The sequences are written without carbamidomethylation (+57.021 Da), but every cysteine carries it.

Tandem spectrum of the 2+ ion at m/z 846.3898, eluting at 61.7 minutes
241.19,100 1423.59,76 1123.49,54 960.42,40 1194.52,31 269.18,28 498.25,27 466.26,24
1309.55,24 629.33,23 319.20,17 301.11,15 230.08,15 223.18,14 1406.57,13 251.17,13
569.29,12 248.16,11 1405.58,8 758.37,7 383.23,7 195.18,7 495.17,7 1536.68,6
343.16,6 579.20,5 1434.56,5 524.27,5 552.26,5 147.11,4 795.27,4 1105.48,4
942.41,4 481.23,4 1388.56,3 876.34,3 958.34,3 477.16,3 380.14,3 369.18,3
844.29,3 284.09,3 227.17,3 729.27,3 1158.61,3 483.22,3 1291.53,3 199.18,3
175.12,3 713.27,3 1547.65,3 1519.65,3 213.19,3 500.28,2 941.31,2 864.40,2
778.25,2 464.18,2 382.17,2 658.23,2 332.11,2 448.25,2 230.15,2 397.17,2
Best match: (+42.01)-LINDAYDSEYFATK (very weak)
Precursor neutral mass: 1690.765 Da
Peaks accounted for:
mz,ion
147.11,y1
230.08,int(ND)
230.15,y2-H2O
241.19,a2
248.16,y2
251.17,b2-H2O
269.18,b2
301.11,int(NDA)
319.20,y3
332.11,int(DSE)
343.16,int(IND)
380.14,int(SEY)
382.17,int(YFA)
383.23,b3
448.25,y4-H2O
464.18,int(NDAY)
466.26,y4
481.23,b4-NH3
483.22,int(YFAT)
495.17,int(YDSE)
498.25,b4
552.26,b5-NH3
569.29,b5
629.33,y5
758.37,y6
942.41,y8-H2O
960.42,y8
1105.48,y9-H2O
1123.49,y9
1194.52,y10
1291.53,y11-H2O
1309.55,y11
1405.58,y12-H2O
1406.57,y12-NH3
1423.59,y12
1519.65,y13-NH3
1536.68,y13

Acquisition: Digestion enzyme: trypsin. The spectra come from Orbitrap Fusion Lumos, and fragmentation was by HCD.